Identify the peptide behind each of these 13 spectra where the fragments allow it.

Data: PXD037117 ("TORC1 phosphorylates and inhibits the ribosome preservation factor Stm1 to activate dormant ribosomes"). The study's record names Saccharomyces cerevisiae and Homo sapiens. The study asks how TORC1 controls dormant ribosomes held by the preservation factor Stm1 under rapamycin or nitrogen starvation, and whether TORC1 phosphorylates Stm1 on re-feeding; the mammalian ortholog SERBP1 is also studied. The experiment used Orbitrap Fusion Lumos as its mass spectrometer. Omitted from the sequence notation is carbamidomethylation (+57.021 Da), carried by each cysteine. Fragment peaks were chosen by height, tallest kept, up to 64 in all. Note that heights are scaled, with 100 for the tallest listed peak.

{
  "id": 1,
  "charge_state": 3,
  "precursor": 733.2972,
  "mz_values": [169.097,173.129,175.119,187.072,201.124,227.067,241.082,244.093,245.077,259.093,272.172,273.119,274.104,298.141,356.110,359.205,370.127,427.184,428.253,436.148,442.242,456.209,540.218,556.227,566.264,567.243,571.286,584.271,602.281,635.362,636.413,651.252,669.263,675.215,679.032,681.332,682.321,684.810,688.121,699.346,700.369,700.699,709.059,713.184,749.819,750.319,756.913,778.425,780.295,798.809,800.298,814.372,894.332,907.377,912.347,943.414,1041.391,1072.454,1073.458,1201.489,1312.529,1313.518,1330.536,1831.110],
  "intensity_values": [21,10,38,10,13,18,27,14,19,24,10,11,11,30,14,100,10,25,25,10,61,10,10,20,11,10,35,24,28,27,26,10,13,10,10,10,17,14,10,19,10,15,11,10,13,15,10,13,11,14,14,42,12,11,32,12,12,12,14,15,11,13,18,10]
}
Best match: LSEGSQPAEEEEDQET[+79.9663]PSR
Match confidence: high
Molecular formula: C84H133N24O43P
Backbone bonds with an ion: 8 of 18
Stretches of unproven order: L1-S2, E3-Q6, P7-E11, D13-Q14, P17-S18
Fragment ions: y3 = 359.205, y4-H3PO4 = 442.242, y7-H3PO4 = 814.372, y1 = 175.119, y5-H3PO4 = 571.286, y7 = 912.347, internal PAE = 298.141, b6 = 602.281, internal EE-H2O = 241.082, internal PAEE = 427.184, internal EE = 259.093, b6-H2O = 584.271, internal PA = 169.097, internal PAEEE = 556.227, internal ED = 245.077, internal ED-H2O = 227.067, y11-H3PO4 = 1330.536, y10-H3PO4 = 1201.489, y13-H3PO4^2 13C = 750.319, y9-H3PO4 13C = 1073.458, y13^2 = 798.809, internal DQ = 244.093, y5 = 669.263, b2 = 201.124, y13-H3PO4^2 = 749.819, y8-H3PO4 = 943.414, y7-H2O = 894.332, y9-H3PO4 = 1072.454, y8 = 1041.391, y6-NH3 = 780.295, internal GSQ = 273.119, internal SEG = 274.104, y5-H2O = 651.252, a2 = 173.129, y4 = 540.218, b5-H2O = 456.209, internal EG = 187.072

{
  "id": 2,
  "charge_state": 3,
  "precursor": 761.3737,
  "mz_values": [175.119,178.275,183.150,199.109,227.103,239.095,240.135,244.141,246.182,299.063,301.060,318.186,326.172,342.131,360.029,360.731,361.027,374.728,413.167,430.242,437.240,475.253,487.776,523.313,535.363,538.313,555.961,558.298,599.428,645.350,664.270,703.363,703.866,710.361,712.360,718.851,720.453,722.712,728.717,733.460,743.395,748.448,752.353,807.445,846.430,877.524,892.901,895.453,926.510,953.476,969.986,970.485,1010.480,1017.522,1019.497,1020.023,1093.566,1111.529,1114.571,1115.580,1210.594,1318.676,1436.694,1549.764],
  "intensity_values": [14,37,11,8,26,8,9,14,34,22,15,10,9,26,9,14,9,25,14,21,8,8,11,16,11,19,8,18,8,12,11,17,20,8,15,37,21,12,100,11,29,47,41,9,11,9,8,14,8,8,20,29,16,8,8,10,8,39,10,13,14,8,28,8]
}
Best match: RSPS[+79.9663]KPLPEVTDEYKNDVK
Match confidence: moderate
Lower-ranked matches: RS[+79.9663]PSKPLPEVTDEYKNDVK - very low
Positional isomers that this scan does not fully resolve.
Fragment ions under the best match: prec-H3PO4^3 = 728.717, b7-H3PO4 = 748.448, y9 = 1111.529, y12^2 = 718.851, y2 = 246.182, b17-H3PO4^2 13C = 970.485, y12 = 1436.694, internal PE = 227.103, b7-H3PO4^2 = 374.728, b17-H3PO4^2 = 969.986, b5-H3PO4 = 538.313, y8 = 1010.480, y10 = 1210.594, y7 = 895.453, b2 = 244.141, b12-H3PO4^2 = 645.350, b7 = 846.430, b9-H3PO4^2 = 487.776, b6-H3PO4^2 = 318.186, internal PEV = 326.172, internal PE-CO = 199.109, y4 = 475.253, internal PLPE = 437.240

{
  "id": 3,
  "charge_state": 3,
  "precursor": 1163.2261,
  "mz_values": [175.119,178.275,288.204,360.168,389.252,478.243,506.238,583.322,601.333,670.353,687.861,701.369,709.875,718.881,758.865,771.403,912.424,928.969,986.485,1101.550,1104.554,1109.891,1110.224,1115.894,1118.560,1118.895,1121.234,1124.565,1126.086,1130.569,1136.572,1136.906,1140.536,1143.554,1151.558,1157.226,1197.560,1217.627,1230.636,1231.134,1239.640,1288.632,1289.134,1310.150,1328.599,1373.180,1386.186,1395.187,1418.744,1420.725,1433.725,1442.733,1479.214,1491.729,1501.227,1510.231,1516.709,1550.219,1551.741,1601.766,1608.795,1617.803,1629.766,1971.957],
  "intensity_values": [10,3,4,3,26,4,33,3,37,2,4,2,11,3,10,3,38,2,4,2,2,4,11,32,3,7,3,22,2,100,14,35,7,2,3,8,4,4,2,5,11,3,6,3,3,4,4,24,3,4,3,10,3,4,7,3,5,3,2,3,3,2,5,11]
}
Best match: no peptide assigned

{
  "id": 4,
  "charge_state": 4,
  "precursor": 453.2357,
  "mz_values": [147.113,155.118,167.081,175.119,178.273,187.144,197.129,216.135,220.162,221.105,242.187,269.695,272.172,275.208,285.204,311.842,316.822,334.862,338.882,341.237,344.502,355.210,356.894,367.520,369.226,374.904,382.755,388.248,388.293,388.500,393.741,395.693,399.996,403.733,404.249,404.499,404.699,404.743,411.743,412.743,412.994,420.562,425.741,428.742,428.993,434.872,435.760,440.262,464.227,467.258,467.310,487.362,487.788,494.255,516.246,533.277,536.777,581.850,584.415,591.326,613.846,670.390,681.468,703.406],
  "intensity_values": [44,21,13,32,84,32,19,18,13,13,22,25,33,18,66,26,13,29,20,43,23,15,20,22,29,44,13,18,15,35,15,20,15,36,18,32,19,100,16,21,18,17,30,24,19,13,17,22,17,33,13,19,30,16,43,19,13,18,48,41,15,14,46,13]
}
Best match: RKS[+79.9663]LVM[+15.9949]HT[+79.9663]PPVLKK
Match confidence: very high
Molecular formula: C74H134N22O24P2S
Backbone bonds with an ion: 8 of 13
Stretches of unproven order: R1-K2, S3-H7
Fragment ions: b2 = 285.204, y5 = 584.415, y6 = 681.468, y1 = 147.113, y6^2 = 341.237, b8-H3PO4^2 = 516.246, b7-H3PO4^2 = 425.741, prec-H3PO4^4 = 428.742, prec-H3PO4^4 13C = 428.993, y4 = 487.362, y2 = 275.208, y3 = 388.293, y7-H3PO4^2 = 382.755, b4-H3PO4 = 467.310, b7^3 = 316.822

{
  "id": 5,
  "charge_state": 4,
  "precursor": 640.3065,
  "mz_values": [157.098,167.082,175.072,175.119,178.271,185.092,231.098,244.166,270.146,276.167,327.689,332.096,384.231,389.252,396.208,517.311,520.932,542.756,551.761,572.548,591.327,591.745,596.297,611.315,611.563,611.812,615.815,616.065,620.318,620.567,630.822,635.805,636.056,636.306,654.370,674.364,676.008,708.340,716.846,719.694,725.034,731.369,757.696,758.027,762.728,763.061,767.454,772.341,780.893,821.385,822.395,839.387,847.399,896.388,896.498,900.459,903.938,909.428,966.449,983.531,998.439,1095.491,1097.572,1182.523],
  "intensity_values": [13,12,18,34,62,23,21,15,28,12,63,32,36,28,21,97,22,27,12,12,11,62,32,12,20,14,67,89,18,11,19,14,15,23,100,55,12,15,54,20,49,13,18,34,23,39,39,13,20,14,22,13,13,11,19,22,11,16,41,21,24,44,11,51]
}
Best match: SSIFRT[+79.9663]PEKGDYNSEIHQITR
Match confidence: moderate
Lower-ranked matches: SS[+79.9663]IFRTPEKGDYNSEIHQITR - very low; S[+79.9663]SIFRTPEKGDYNSEIHQITR - very low
Positional isomers that this scan does not fully resolve.
Fragment ions under the best match: y5 = 654.370, y4 = 517.311, prec-H3PO4^4 13C = 616.065, prec-H3PO4^4 = 615.815, y5^2 = 327.689, b6-H3PO4 = 674.364, y12^2 = 716.846, y6 = 767.454, y6^2 = 384.231, y18^3 13C = 758.027, y1 = 175.119, y15^3 = 596.297, y3 = 389.252, b3-H2O = 270.146, b8 = 998.439, prec-NH3^4 13C = 636.306, y13^3 = 520.932, b8-H3PO4 = 900.459, y8 = 983.531, y13^2 = 780.893, y7 = 896.498, y10^2 = 630.822, y18^3 = 757.696, b2 = 175.072, y12-NH3^2 = 708.340, prec-NH3^4 = 636.056, prec-H2O^4 = 635.805, b15-H3PO4^2 = 847.399, b6 = 772.341, y2 = 276.167, b15^2 = 896.388, b5 = 591.327, b16-H3PO4^2 = 903.938, y9 = 1097.572

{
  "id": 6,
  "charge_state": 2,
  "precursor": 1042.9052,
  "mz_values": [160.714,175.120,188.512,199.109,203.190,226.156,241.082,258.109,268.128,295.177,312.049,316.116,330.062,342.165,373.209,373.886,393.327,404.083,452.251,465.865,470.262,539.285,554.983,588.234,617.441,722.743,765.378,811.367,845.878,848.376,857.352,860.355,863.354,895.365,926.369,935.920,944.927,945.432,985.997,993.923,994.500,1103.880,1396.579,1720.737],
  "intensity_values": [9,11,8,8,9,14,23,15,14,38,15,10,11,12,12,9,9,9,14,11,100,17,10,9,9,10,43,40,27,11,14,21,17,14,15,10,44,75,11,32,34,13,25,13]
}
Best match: none found

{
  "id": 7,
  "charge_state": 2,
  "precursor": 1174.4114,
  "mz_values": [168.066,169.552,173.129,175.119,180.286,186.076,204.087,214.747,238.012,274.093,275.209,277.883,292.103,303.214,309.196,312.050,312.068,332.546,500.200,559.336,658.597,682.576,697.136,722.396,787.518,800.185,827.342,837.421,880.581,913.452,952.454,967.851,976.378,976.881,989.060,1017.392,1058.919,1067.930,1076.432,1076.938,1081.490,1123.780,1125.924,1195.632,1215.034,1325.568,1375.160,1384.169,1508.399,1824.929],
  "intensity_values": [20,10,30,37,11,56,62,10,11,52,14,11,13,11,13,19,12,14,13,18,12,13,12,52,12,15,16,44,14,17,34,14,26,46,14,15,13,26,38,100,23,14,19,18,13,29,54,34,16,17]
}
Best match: S[+79.9663]LDSDES[+79.9663]EDEEDDYQQKR
Match confidence: low
Lower-ranked matches: SLDS[+79.9663]DES[+79.9663]EDEEDDYQQKR - low
Positional isomers that this scan does not fully resolve.
Fragment ions under the best match: y5 = 722.396, y6 = 837.421, y1 = 175.119, y7 = 952.454, y10 = 1325.568, y8 = 1081.490, y4 = 559.336, y15-H2O^2 = 967.851, b5-H3PO4 = 500.200, y2 = 303.214

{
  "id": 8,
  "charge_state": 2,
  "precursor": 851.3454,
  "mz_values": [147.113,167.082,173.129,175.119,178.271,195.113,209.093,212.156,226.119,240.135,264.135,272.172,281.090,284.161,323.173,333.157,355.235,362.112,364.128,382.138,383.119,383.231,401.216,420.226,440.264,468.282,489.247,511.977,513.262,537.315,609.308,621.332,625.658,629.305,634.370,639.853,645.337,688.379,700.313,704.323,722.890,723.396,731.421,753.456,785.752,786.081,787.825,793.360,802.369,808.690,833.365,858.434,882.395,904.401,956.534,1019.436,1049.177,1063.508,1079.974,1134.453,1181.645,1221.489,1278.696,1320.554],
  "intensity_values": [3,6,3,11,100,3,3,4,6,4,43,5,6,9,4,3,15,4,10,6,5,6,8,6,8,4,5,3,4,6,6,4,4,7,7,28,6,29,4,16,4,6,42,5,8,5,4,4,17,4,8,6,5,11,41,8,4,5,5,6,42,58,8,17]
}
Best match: S[+79.9663]LTVSDDAESSEPER
Match confidence: very high
Molecular formula: C64H105N18O34P
Backbone bonds with an ion: 10 of 14
Stretches of unproven order: S1-L2, S10-E12, P13-E14
Fragment ions: y11 = 1221.489, y12 = 1320.554, y6 = 704.323, y1 = 175.119, y8 = 904.401, b3-H2O = 364.128, b3-H3PO4 = 284.161, y3 = 401.216, y9 = 1019.436, y7 = 833.365, y10 = 1134.453, b4-H3PO4 = 383.231, b2 = 281.090, b3 = 382.138, b7-H3PO4 = 700.313

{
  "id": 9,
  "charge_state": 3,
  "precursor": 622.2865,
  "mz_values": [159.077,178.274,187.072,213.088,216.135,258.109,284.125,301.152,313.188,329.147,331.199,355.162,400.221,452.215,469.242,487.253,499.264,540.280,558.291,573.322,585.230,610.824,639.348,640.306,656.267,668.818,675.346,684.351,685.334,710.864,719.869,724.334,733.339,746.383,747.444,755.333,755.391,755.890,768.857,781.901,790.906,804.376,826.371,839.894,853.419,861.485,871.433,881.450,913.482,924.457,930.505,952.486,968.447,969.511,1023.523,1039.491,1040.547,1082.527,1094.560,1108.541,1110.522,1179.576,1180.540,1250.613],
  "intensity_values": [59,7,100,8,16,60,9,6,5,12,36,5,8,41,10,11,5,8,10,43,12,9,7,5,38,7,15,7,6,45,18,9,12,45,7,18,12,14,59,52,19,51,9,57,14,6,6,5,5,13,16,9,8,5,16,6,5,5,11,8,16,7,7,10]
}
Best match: GEAAAERPGEAAVASS[+79.9663]PSK
Match confidence: moderate
Lower-ranked matches: GEAAAERPGEAAVAS[+79.9663]SPSK - very low; GEAAAERPGEAAVASSPS[+79.9663]K - very low
Positional isomers that this scan does not fully resolve.
Fragment ions under the best match: b2 = 187.072, b3 = 258.109, y15^2 = 768.857, a2 = 159.077, y17^2 = 839.894, y16^2 = 804.376, y6 = 656.267, y3 = 331.199, y17-H3PO4^2 = 790.906, y15-H3PO4^2 = 719.869, y7 = 755.333, b12 = 1110.522, y2-H2O = 216.135, y16-H3PO4^2 13C = 755.890, y5 = 585.230, y14^2 = 733.339, b4 = 329.147, y16-H3PO4^2 = 755.391, y5-H3PO4 = 487.253, y6-H3PO4 = 558.291, internal PGE = 284.125, y14-H2O^2 = 724.334, y8 = 826.371, y4-H3PO4 = 400.221, b10 = 968.447, y12 = 1180.540, y13^2 = 668.818, a4 = 301.152, b7 = 685.334, b11 = 1039.491, a12 = 1082.527, internal PGEA = 355.162, y3-H2O = 313.188

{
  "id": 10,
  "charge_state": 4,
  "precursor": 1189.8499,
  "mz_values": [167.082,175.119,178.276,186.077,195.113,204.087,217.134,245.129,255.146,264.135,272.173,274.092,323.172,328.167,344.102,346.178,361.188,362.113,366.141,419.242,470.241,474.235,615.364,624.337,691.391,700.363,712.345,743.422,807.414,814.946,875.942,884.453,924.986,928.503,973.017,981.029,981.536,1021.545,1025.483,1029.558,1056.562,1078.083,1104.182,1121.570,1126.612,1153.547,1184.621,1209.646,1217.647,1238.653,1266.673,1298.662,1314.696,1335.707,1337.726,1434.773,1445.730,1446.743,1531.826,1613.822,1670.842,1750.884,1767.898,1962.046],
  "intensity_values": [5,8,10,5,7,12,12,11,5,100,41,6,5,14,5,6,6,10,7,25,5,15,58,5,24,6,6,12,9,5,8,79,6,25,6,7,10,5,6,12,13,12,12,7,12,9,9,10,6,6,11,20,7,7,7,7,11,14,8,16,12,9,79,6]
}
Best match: not identified

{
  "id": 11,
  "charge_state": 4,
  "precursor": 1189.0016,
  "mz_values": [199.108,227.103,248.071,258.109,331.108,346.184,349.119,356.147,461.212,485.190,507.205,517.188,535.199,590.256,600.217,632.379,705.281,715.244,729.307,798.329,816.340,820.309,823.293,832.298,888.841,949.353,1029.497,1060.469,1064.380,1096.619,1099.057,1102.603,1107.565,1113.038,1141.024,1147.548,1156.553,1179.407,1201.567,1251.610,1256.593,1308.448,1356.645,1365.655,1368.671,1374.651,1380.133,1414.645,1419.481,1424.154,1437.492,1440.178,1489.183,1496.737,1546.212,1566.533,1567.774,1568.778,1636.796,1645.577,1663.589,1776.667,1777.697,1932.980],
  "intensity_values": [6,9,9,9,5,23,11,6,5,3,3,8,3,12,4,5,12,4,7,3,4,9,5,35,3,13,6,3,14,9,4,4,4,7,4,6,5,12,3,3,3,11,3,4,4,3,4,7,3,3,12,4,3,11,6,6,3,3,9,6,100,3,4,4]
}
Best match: SCTWPLQRPELQAS[+79.9663]PAKPSGETAADSMIPEEEDDEDDEDGGGR
Match confidence: high
Lower-ranked matches: SCTWPLQRPELQASPAKPS[+79.9663]GETAADSMIPEEEDDEDDEDGGGR - very low
Positional isomers that this scan does not fully resolve.
Molecular formula: C191H295N54O82PS2
Backbone bonds with an ion: 21 of 42
Stretches of unproven order: S1-C2, P5-R8, P9-L11, S14-D25, S26-M27, G40-R43
Fragment ions under the best match: y15 = 1663.589, y15^2 = 832.298, y4 = 346.184, y10 = 1064.380, y9 = 949.353, y11 = 1179.407, y7 = 705.281, y6 = 590.256, y13 = 1437.492, b3 = 349.119, y12 = 1308.448, b12 = 1496.737, b14-H3PO4 = 1636.796, y8 = 820.309, internal AAD = 258.109, internal PE = 227.103, b2 = 248.071, b4-H2O = 517.188, b26-H2O^2 = 1414.645, internal PEE = 356.147, y14 = 1566.533, internal PE-CO = 199.108, b8 = 1029.497, y15-H2O = 1645.577, b3-H2O = 331.108, y5 = 461.212, y15-H2O^2 = 823.293, y16 13C = 1777.697, b17-H3PO4 = 1932.980, b27-H3PO4^2 = 1440.178, internal PEEED = 600.217, internal PEEEDD = 715.244, b11 = 1368.671, b25^2 = 1380.133, a4 = 507.205, y16^2 = 888.841, internal PEEE = 485.190, b4 = 535.199, y16 = 1776.667, b13 13C = 1568.778, b27^2 = 1489.183, y13-H2O = 1419.481, b13 = 1567.774, b26-H3PO4^2 = 1374.651

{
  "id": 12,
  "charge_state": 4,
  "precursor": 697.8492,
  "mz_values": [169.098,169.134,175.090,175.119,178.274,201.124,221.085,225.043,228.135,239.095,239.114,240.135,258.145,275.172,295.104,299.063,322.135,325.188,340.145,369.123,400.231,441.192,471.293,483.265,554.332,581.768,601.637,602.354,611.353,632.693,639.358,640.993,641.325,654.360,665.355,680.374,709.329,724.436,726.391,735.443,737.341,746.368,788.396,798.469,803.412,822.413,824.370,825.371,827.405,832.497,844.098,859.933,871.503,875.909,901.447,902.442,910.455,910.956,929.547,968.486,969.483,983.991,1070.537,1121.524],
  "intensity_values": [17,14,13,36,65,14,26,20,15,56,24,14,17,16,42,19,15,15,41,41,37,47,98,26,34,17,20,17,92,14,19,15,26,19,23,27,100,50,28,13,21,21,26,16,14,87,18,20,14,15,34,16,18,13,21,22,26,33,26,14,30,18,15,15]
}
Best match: no confident match

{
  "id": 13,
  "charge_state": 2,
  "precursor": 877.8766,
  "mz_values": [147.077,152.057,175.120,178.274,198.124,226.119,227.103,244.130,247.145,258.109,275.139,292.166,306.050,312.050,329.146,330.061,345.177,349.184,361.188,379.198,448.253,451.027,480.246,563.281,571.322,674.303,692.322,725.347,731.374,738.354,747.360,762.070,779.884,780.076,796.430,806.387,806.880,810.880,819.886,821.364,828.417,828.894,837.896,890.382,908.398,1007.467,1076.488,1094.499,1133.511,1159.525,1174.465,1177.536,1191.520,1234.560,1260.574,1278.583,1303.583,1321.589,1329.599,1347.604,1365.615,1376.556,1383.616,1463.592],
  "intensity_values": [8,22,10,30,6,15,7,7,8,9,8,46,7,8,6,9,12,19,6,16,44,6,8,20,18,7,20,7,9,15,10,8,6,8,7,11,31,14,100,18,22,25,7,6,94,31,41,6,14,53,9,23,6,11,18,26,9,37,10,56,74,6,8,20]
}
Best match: YKSTTS[+79.9663]VSEEDVSSR
Match confidence: high
Molecular formula: C68H112N19O33P
Backbone bonds with an ion: 12 of 14
Stretches of unproven order: Y1-K2
Fragment ions: y8 = 908.398, y13-H3PO4 = 1365.615, b2 = 292.166, y4 = 448.253, y10-H3PO4 = 1076.488, y9 = 1007.467, y12-H3PO4 = 1278.583, prec-H3PO4^2 = 828.894, y11-H3PO4 = 1177.536, y6 = 692.322, y5 = 563.281, y13 = 1463.592, y3 = 349.184, y7 = 821.364, b3 = 379.198, y14-H3PO4^2 = 747.360, y1 = 175.120, y10 = 1174.465, b2-NH3 = 275.139, b4 = 480.246, y8-H2O = 890.382, b10-H3PO4 = 1094.499, b3-H2O = 361.188, y12 = 1376.556